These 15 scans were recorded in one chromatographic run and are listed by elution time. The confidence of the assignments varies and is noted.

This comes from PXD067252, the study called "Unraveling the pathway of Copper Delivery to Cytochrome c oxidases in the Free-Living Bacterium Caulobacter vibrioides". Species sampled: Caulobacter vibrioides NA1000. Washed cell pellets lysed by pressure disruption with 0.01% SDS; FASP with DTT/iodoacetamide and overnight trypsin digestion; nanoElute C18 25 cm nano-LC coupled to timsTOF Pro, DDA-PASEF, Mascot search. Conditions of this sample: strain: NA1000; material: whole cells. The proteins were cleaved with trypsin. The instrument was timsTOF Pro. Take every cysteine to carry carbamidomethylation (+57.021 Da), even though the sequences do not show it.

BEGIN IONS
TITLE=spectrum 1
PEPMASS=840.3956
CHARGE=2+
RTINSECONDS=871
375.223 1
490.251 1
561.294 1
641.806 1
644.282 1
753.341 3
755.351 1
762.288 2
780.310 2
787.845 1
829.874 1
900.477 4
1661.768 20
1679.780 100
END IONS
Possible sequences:
- EGPNGGMHPNKADEVK (probable, 90%)
Ion assignments:
375.223  y3+
490.251  y4+
561.294  y5+
900.477  y8+
641.806  y12++
780.310  b8+
644.282  b13-H2O++
1679.780  p+

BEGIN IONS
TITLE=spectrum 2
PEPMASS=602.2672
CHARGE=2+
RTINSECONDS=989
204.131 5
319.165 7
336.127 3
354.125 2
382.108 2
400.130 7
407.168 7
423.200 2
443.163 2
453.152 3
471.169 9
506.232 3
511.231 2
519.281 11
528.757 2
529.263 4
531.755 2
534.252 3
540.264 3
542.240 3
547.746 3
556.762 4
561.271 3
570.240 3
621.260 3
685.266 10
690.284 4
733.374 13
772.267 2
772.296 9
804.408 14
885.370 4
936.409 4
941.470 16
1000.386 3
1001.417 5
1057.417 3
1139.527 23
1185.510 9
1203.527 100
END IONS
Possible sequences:
- M(ox)DHAVDSLDGK (secure, 99%)
Ion assignments:
204.131  y2+
319.165  y3+
519.281  y5+
733.374  y7+
804.408  y8+
941.470  y9+
528.757  y10++
400.130  b3+
471.169  b4+
570.240  b5+
685.266  b6+
772.296  b7+
885.370  b8+
1000.386  b9+
1057.417  b10+
407.168  b4-CH4SO+
453.152  b4-H2O+
936.409  b9-CH4SO+
542.240  a5+
1203.527  p+
423.200  internal-DHAV

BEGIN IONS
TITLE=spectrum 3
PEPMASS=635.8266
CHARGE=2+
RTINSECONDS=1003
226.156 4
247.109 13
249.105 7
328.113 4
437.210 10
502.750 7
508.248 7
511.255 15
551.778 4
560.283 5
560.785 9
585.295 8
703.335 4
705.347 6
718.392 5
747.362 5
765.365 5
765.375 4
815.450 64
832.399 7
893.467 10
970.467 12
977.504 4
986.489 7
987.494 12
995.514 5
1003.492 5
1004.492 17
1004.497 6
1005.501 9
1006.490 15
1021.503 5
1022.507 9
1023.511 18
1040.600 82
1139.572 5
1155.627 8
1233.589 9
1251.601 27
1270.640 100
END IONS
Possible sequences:
- DDPKPGNFKPR (secure, 99%)
Ion assignments:
718.392  y6+
815.450  y7+
1040.600  y9+
1155.627  y10+
328.113  b3+

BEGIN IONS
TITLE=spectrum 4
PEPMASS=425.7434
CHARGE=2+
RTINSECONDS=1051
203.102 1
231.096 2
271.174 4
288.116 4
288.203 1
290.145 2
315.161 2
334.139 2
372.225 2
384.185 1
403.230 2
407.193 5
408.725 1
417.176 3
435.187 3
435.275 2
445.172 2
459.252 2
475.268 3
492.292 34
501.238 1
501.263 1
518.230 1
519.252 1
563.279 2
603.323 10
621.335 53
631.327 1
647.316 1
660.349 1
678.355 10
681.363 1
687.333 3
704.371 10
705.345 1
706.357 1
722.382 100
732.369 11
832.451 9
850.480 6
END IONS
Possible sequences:
- KTEGFIR (secure, 99%)
Ion assignments:
288.203  y2+
435.275  y3+
492.292  y4+
621.335  y5+
722.382  y6+
563.279  b5+
271.174  y2-NH3+
475.268  y4-NH3+
603.323  y5-H2O+
704.371  y6-H2O+
850.480  p+
203.102  internal-TE-CO
231.096  internal-TE
288.116  internal-TEG
334.139  internal-EGF
435.187  internal-TEGF

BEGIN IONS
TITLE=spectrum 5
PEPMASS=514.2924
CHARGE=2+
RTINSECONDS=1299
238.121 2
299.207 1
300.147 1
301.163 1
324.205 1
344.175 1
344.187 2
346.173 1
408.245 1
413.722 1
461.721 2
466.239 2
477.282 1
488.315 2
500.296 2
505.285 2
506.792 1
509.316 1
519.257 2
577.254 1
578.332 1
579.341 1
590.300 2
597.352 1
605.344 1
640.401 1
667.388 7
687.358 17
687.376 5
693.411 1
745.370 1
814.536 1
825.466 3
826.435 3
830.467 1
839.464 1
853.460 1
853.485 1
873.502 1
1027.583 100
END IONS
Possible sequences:
- ALRPASAWR (secure, 99%)
Ion assignments:
519.257  y4+
590.300  y5+
687.358  y6+
344.187  y6++
509.316  b5+
667.388  b7+
853.460  b8+
344.175  y2-NH3+
826.435  y7-NH3+
413.722  y7-NH3++
324.205  b3-NH3+
578.332  b6-H2O+
825.466  a8+
505.285  p-H2O++

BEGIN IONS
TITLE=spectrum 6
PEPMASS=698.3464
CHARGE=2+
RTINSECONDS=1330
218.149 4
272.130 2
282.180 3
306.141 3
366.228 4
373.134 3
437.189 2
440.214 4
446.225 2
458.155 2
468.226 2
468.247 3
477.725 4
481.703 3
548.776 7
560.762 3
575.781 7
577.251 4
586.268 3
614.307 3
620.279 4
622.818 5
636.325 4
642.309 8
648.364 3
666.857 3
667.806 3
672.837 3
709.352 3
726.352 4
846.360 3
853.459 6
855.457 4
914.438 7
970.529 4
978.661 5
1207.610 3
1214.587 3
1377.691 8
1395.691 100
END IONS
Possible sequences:
- IGEENKGWTYAK (probable, 90%)
Ion assignments:
218.149  y2+
853.459  y7+
548.776  y9++
914.438  b8+
1395.691  p+

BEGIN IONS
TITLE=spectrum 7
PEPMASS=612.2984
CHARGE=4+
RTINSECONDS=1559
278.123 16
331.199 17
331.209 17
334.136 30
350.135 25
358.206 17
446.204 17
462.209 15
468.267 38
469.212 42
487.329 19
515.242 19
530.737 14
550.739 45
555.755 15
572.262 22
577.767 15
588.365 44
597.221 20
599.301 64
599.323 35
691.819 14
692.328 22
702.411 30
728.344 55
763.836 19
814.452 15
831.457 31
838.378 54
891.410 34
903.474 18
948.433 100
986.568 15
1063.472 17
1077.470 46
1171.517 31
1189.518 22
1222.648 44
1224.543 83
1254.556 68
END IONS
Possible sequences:
- IETHHGYFDATQGSAENTAVVAK (probable, 90%)
Ion assignments:
487.329  y5+
588.365  y6+
702.411  y7+
831.457  y8+
838.378  b7+
550.739  b9++
1171.517  b10+
1254.556  b11-H2O+
691.819  b12-H2O++
763.836  b14-H2O++
Looks chimeric with: FEGYEMHVGR (2+), giving y3+ 331.209, b3+ 334.136, y4+ 468.267, y5+ 599.301, y6+ 728.344, y7+ 891.410, y8+ 948.433, y9+ 1077.470

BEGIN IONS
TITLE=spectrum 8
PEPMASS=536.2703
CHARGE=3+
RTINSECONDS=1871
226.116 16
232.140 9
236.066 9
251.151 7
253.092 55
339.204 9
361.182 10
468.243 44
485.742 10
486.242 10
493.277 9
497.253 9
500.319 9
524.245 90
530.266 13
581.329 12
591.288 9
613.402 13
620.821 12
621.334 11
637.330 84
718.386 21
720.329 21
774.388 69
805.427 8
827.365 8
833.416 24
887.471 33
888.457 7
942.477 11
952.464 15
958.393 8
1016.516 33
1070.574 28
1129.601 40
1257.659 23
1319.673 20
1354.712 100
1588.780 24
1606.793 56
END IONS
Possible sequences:
- DHPQIEIHIYEGR (secure, 99%)
Ion assignments:
232.140  y2+
361.182  y3+
524.245  y4+
637.330  y5+
774.388  y6+
887.471  y7+
1016.516  y8+
1129.601  y9+
1257.659  y10+
1354.712  y11+
253.092  b2+
591.288  b5+
720.329  b6+
833.416  b7+
485.742  b8++
620.821  y10-NH3++
952.464  b8-H2O+
530.266  p-H2O+++
1606.793  p+
226.116  internal-PQ
251.151  internal-IH
339.204  internal-PQI
468.243  internal-PQIE
493.277  internal-IEIH
581.329  internal-PQIEI
718.386  internal-PQIEIH
486.242  b8++ isotope

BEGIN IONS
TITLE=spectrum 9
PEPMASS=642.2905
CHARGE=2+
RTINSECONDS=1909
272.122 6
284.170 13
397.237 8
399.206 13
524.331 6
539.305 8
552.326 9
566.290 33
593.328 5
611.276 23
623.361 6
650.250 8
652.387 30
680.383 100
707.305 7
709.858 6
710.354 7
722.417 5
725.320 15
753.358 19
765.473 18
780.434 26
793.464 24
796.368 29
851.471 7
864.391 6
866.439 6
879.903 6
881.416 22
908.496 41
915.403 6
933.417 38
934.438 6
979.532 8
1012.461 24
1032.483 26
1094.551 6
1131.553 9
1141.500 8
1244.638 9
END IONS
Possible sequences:
- AAEMQCDALFK (probable, 90%)
Ion assignments:
593.328  y5+
753.358  y6+
881.416  y7+
1012.461  y8+
1141.500  y9+
272.122  b3+
864.391  y7-NH3+
Looks chimeric with: GAGGRPALLDADGSSIVVHANPDDHK (4+), giving y2+ 284.170, b5+ 399.206, y5+ 611.276, b8+ 680.383, y6+ 725.320, b9+ 793.464, b10+ 908.496, y8+ 933.417, b11+ 979.532, y9+ 1032.483, b12+ 1094.551, y10+ 1131.553, y11+ 1244.638

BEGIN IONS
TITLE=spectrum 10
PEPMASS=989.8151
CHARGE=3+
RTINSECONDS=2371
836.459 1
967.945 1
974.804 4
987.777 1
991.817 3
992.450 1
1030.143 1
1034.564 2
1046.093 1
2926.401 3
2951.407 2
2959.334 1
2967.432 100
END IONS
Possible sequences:
- LRAEGTDIIDFGMGNPDMPTPQHIVDK (uncertain, 60%)
Ion assignments:
836.459  y7+
1034.564  y9+
2967.432  p+

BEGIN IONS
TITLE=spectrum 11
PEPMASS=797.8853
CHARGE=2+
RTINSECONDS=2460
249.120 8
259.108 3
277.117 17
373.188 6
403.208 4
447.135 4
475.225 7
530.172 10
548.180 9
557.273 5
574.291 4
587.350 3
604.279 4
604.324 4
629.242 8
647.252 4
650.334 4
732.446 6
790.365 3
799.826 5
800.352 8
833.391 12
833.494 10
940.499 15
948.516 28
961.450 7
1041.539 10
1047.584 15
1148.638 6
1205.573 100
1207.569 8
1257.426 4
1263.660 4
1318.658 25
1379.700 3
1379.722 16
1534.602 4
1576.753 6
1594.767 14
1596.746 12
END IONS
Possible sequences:
- TDDDTVDTSLMLLR (probable, 90%)
Ion assignments:
732.446  y6+
833.494  y7+
948.516  y8+
1047.584  y9+
1148.638  y10+
1263.660  y11+
447.135  b4+
548.180  b5+
647.252  b6+
530.172  b5-H2O+
629.242  b6-H2O+
1594.767  p+

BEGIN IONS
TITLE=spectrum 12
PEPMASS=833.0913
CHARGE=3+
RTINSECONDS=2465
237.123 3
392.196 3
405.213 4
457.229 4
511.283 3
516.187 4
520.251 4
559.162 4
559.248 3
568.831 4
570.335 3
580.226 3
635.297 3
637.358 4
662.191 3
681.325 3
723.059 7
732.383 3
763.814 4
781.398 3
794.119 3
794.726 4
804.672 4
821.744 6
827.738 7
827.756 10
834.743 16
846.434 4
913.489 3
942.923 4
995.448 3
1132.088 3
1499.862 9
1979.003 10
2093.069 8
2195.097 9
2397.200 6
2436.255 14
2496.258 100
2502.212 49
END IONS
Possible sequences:
- VGFTNGCFDLLHPGHVSLLSQAK (uncertain, 60%)
Ion assignments:
568.831  y11++
637.358  y12++
1499.862  y14+
1979.003  y18+
2093.069  y19+
405.213  b4+
681.325  b12++
511.283  y10-H2O++
559.248  b6-NH3+

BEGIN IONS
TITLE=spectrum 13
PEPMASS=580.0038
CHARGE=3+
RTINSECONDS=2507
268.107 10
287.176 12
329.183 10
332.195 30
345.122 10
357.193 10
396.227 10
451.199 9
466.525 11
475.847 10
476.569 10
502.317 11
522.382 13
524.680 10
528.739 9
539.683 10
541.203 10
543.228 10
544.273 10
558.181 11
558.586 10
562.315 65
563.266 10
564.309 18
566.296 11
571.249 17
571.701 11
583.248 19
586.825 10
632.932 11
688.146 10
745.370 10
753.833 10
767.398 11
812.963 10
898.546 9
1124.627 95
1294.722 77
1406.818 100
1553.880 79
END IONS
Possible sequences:
- IAFLGLPGAPEVELRR (probable, 90%)
Ion assignments:
287.176  y4++
562.315  y10++
1406.818  y13+
1553.880  y14+
812.963  y15++
332.195  b3+
1294.722  b13+

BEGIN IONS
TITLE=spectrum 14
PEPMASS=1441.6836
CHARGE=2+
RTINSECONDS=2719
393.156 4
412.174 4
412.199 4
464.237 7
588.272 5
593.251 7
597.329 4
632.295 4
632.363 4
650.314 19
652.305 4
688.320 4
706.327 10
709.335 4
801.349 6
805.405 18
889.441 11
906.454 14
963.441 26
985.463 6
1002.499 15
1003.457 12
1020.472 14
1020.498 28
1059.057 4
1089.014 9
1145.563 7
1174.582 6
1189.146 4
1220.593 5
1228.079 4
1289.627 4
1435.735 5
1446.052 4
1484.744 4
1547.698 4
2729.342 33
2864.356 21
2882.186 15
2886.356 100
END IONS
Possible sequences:
- SLNDYIVTNPGDGGAAQFVQGQWWMK (probable, 90%)
Ion assignments:
464.237  y3+
650.314  y4+
963.441  y7+
1089.014  y20++
1145.563  y21++
593.251  b5+
706.327  b6+
805.405  b7+
906.454  b8+
1020.498  b9+
1174.582  b11+
688.320  b6-H2O+
889.441  b8-NH3+
1002.499  b9-H2O+
1003.457  b9-NH3+

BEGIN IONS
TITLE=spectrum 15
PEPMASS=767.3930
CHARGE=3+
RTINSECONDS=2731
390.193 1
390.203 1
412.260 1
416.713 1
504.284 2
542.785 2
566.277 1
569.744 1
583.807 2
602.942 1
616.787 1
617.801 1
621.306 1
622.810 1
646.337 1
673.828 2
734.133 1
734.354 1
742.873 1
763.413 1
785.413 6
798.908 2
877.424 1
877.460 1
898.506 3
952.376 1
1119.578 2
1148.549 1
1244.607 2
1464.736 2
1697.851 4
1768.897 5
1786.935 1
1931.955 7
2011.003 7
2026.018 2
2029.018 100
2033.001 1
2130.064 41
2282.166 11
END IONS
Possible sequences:
- GITPYATLFHWDLPQGLQDK (probable, 90%)
Ion assignments:
390.203  y3+
785.413  y7+
898.506  y8+
798.908  y13++
1697.851  y14+
1768.897  y15+
1931.955  y16+
2029.018  y17+
2130.064  y18+
2011.003  y17-H2O+